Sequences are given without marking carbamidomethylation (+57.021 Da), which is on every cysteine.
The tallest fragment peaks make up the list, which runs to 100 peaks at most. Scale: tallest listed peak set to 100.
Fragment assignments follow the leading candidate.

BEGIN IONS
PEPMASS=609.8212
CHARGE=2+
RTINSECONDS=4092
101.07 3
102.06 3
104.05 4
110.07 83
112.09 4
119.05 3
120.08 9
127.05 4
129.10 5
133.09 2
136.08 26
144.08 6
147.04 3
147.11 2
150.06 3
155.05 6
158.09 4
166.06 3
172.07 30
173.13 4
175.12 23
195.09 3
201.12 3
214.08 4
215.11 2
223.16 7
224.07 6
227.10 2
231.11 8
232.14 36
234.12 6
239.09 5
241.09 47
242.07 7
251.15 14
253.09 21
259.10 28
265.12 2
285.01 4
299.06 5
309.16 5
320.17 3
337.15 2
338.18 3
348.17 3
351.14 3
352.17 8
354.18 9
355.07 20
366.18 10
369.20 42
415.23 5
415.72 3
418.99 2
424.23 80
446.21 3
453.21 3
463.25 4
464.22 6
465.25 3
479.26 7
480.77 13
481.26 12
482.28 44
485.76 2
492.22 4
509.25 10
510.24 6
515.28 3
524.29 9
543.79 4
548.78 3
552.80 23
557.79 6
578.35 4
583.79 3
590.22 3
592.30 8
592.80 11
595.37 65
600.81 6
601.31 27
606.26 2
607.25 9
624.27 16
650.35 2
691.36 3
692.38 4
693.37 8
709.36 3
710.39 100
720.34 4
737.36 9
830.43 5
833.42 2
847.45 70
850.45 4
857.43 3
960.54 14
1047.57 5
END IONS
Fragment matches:
y1+ +R 175.12
y2+ +G 232.14
y3+ +H 369.20
y4+ +L 482.28
y5+ +I 595.37
y6+ +D 710.39
y7+ +H 847.45
y7++ 424.23
y8+ +L 960.54
y8++ 480.77
y9+ +S 1047.57
y9++ 524.29
y10++ +G 552.80
b2+ +NG 172.07
b3+ +S 259.10
b5+ +LH 509.25
b6+ +D 624.27
b7+ +I 737.36
b8+ +L 850.45
y1-NH3+ 158.09
y2-NH3+ 215.11
y3-NH3+ 352.17
y4-NH3+ 465.25
y5-NH3+ 578.35
y6-H2O+ 692.38
y6-NH3+ 693.37
y7-NH3+ 830.43
y7-H2O++ 415.23
y7-NH3++ 415.72
y9-H2O++ 515.28
y10-H2O++ 543.79
b2-NH3+ 155.05
b3-H2O+ 241.09
b3-NH3+ 242.07
b4-H2O+ 354.18
b5-NH3+ 492.22
b6-H2O+ 606.26
b6-NH3+ 607.25
b7-NH3+ 720.34
b8-NH3+ 833.42
a2+ 144.08
a3+ 231.11
a5+ 481.26
a7+ 709.36
parent-H2O++ 600.81
parent-NH3++ 601.31
int(SL-CO) 173.13
int(HG) 195.09
int(SL) 201.12
int(LH-CO) 223.16
int(LH) 251.15
int(HD) 253.09
int(SLH-H2O) 320.17
int(SLH) 338.18
int(LHD) 366.18
int(SLHD) 453.21
int(LHDI) 479.26
Imm-H 110.07
Imm-R-NH3 112.09
Possible sequences:
#1 NGSLHDILHGR, probability 0.99
Mods: none | Molecular formula: C51H83N19O16 | Calculated mass: 1217.6265 Da | Mass error: +1.1 ppm | Intensity explained: 83% | Backbone bonds with an ion: 10 of 10 | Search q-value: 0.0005 | Cleavage: one end was not made by the enzyme

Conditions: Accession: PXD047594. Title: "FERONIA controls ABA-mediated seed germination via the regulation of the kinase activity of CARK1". This sample is of Arabidopsis thaliana origin. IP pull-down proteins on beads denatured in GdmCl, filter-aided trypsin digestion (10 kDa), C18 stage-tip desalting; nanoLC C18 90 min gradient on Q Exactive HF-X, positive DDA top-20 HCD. Experimental condition: material: immunoprecipitated protein; extract: immunoprecipitation, tryptic digest. For digestion, trypsin was used. Spectra were acquired by HCD fragmentation.